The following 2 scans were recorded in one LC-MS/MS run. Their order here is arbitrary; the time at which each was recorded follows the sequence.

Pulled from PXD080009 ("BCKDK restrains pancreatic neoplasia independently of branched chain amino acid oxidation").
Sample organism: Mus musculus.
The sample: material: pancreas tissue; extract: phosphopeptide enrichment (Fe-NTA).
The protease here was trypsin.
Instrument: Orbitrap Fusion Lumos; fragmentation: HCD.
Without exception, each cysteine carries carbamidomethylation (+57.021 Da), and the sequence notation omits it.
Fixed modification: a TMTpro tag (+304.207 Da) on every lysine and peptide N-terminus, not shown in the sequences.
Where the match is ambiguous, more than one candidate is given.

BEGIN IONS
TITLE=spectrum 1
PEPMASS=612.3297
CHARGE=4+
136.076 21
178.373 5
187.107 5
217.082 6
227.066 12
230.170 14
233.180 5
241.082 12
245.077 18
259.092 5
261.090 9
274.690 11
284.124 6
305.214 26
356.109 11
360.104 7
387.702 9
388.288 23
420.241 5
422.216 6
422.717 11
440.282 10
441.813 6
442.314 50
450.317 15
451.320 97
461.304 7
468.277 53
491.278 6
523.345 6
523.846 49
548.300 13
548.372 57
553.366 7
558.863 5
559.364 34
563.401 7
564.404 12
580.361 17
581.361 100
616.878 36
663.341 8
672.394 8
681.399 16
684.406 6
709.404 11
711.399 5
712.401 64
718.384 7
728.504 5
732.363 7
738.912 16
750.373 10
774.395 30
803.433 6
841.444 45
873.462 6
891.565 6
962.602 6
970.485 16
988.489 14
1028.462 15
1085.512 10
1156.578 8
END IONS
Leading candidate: YLMEEDEDAYKK
Reliability: 99%
Labelled peaks: 136.076 -> Y immonium | 217.082 -> int. ED-CO | 227.066 -> int. ED-H2O | 241.082 -> int. EE-H2O | 245.077 -> int. ED | 259.092 -> int. EE | 261.090 -> int. ME | 305.214 -> intact tag | 360.104 -> int. DED | 440.282 -> a1 | 442.314 -> y2++ | 451.320 -> y1 | 468.277 -> b1 | 523.846 -> y3++ | 553.366 -> a2 | 559.364 -> y4++ | 581.361 -> b2 | 616.878 -> y5++ | 672.394 -> y6-H2O++ | 681.399 -> y6++ | 684.406 -> a3 | 712.401 -> b3 | 738.912 -> y7++ | 803.433 -> y8++ | 841.444 -> b4 | 970.485 -> b5 | 1085.512 -> b6
Eluted at 96.2 min

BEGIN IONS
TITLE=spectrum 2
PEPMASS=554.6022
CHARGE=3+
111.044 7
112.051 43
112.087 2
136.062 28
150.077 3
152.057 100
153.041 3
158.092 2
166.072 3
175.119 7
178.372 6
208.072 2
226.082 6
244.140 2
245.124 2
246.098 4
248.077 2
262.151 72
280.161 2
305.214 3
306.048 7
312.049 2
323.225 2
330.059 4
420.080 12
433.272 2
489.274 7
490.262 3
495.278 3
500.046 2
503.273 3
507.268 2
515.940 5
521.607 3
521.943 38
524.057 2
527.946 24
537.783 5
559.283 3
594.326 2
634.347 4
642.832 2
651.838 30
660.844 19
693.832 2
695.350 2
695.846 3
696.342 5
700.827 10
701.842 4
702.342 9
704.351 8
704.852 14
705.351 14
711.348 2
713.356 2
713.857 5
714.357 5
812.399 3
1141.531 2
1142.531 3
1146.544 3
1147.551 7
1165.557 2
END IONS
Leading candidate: GASGGTGGRS(+79.97)LDSR
Reliability: 98%
Labelled peaks: 112.087 -> R-NH3 immonium | 158.092 -> y1-NH3 | 175.119 -> y1 | 244.140 -> y2-H2O | 245.124 -> y2-NH3 | 262.151 -> y2 | 305.214 -> intact tag | 433.272 -> b2 | 490.262 -> y4 | 503.273 -> b9++ | 521.943 -> parent-H3PO4+++ | 537.783 -> b10-H3PO4++ | 559.283 -> y5-H3PO4 | 594.326 -> b11-H3PO4++ | 634.347 -> b5 | 651.838 -> b12-H3PO4++ | 695.350 -> b13-H3PO4++ | 695.846 -> b13-H3PO4++ iso1 | 700.827 -> b12++
Eluted at 28.6 min